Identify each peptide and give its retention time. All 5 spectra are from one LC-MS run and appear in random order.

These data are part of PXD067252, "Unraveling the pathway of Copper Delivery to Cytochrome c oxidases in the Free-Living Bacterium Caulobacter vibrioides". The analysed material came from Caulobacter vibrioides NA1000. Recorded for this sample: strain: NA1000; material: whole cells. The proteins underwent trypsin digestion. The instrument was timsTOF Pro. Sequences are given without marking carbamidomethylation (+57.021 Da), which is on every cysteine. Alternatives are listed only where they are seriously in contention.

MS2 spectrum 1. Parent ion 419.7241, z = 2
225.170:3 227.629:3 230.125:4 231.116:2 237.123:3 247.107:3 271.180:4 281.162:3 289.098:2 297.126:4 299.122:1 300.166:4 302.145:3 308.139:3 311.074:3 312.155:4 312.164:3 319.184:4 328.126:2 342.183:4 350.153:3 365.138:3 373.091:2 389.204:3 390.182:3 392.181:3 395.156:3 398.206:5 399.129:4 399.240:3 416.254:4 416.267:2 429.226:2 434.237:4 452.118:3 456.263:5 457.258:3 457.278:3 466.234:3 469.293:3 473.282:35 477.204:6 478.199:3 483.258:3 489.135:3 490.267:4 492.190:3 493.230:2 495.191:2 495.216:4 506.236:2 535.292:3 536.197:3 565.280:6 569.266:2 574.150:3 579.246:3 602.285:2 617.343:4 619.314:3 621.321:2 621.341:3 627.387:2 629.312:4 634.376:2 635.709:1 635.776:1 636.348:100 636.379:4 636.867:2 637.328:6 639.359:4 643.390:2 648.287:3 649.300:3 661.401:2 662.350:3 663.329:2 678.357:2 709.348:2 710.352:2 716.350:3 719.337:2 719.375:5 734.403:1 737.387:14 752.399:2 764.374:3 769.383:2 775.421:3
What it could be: {"TTYGQIR": "strong, 95%"}
Matched peaks: y2-NH3 = 271.180 | y3-NH3 = 399.240 | y3 = 416.267 | y4-NH3 = 456.263 | y4 = 473.282 | y5-NH3 = 619.314 | y5 = 636.348 | y6-H2O = 719.375 | y6 = 737.387
RT (min): 17.5

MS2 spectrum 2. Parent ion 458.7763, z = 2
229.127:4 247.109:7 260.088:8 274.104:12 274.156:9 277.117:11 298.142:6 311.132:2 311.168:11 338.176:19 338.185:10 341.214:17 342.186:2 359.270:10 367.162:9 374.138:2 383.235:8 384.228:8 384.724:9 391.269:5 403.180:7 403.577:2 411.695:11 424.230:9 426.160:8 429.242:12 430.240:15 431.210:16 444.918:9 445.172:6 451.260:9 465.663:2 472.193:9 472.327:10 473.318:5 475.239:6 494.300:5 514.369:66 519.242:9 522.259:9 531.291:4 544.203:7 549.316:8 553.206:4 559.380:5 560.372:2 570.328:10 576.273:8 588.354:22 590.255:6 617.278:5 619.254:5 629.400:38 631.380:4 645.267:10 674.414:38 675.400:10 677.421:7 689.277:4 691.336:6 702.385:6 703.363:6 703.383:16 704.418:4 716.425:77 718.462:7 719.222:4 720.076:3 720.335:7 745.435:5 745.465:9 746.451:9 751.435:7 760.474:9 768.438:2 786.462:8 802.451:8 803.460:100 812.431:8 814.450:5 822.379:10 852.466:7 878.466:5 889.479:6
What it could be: {"ISSDLIIR": "strong, 95%"}
Matched peaks: b4 = 403.180 | y4 = 514.369 | y5 = 629.400 | y6 = 716.425 | y7 = 803.460
RT (min): 32.5

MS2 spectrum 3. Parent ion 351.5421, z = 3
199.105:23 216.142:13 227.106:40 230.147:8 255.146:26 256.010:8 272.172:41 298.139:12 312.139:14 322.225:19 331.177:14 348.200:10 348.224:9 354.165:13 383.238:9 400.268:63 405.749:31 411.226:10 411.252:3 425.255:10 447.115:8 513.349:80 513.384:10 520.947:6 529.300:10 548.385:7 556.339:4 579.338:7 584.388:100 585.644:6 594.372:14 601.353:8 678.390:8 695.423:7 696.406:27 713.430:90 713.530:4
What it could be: {"ELPEALKPR": "very strong, 99%"}
Matched peaks: y2-NH3 = 255.146 | y2 = 272.172 | int(PEA) = 298.139 | y3-NH3 = 383.238 | y3 = 400.268 | y7(2+) = 405.749 | int(LPEA) = 411.226 | y4 = 513.349 | y5 = 584.388 | y6-H2O = 695.423 | y6-NH3 = 696.406 | y6 = 713.430
RT (min): 24.9

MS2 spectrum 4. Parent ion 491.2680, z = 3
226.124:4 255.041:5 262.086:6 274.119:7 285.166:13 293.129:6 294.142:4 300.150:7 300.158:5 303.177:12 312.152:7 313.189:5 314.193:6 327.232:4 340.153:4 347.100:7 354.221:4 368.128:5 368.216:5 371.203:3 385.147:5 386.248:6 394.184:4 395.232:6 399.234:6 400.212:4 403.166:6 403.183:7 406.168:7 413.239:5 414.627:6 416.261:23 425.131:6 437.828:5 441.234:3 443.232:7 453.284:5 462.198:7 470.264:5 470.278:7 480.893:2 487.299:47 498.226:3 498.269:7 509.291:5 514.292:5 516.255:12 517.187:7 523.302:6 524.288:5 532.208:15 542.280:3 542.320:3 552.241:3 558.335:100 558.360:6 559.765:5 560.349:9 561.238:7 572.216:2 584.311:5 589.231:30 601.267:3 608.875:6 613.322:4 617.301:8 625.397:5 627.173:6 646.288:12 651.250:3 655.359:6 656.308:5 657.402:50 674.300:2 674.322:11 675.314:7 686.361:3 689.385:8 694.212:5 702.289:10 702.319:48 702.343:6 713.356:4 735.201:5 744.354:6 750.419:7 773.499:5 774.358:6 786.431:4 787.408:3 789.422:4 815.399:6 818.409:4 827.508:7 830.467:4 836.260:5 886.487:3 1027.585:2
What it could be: {"ICELEGIVAAIQR": "very strong, 99%"}
Matched peaks: b2 = 274.119 | y2-H2O = 285.166 | y2 = 303.177 | int(AIQ) = 313.189 | y3-NH3 = 399.234 | b3 = 403.166 | int(LEGI) = 413.239 | y3 = 416.261 | y9-NH3(2+) = 470.264 | y4-NH3 = 470.278 | y4 = 487.299 | b4 = 516.255 | int(CELE) = 532.208 | y5 = 558.335 | y6 = 657.402 | a6 = 674.322 | b6 = 702.319 | b7 = 815.399 | y8 = 827.508
RT (min): 42.4

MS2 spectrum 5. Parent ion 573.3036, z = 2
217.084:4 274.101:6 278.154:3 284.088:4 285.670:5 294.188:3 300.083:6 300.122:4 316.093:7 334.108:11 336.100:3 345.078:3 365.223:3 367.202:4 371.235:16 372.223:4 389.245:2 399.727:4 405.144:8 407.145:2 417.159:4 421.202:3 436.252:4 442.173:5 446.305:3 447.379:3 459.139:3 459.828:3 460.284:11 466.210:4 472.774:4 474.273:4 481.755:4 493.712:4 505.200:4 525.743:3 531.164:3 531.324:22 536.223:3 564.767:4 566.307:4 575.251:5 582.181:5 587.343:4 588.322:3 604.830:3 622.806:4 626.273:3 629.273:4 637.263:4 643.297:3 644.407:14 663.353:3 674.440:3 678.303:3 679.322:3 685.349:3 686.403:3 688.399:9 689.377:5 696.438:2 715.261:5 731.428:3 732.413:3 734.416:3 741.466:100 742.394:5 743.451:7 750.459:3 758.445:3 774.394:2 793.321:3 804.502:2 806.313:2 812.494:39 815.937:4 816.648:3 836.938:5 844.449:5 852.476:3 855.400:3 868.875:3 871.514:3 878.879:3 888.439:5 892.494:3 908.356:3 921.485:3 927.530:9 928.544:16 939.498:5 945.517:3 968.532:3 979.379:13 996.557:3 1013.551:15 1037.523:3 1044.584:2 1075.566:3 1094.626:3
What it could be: {"MSDAPLAATLR": "very strong, 99%"}
Matched peaks: int(SDA) = 274.101 | b3-H2O = 316.093 | b3 = 334.108 | y7(2+) = 371.235 | y3-NH3 = 372.223 | y3 = 389.245 | b4 = 405.144 | y4 = 460.284 | y5 = 531.324 | y6 = 644.407 | y7 = 741.466 | y8 = 812.494 | y9 = 927.530 | y10-H2O = 996.557
RT (min): 33.3